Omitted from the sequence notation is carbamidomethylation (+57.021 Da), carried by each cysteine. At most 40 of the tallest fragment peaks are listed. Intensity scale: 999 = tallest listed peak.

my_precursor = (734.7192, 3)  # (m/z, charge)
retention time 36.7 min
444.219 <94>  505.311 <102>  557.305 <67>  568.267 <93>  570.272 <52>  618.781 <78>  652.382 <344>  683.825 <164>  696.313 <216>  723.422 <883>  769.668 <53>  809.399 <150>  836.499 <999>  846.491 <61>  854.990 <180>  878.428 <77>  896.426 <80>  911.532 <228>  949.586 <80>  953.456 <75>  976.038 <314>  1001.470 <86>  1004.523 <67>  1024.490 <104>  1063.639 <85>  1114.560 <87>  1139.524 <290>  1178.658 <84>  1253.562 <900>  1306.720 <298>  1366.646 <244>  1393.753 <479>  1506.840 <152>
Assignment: DHPFAQLSGADNIIAFTTKR
Confidence: 98%
Formula: C98H152N28O30
Calculated mass: 2201.1229 Da
Intensity explained: 80%
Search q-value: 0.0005
Residues the ladder does not order: D1-Q6, T17-R20
Peak annotations:
- 836.50: y7
- 1253.56: b12
- 723.42: y6
- 1393.75: y13
- 652.38: y5
- 1306.72: y12
- 1139.52: b11
- 1366.65: b13
- 696.31: b6
- 683.83: b13²⁺
- 1506.84: y14
- 809.40: b7
- 1024.49: b10
- 505.31: y4
- 1063.64: y9
- 1178.66: y10
- 949.59: y8
- 896.43: b8
- 878.43: b8-H2O
- 953.46: b9

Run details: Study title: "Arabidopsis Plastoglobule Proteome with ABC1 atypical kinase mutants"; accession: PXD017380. The sample material stems from Arabidopsis thaliana. Sample details: strain: Col-0; time: 2.5 weeks growth; medium: soil, 16 hour photoperiod. Proteolytic enzyme: trypsin. Measurements were performed with Q Exactive as the instrument.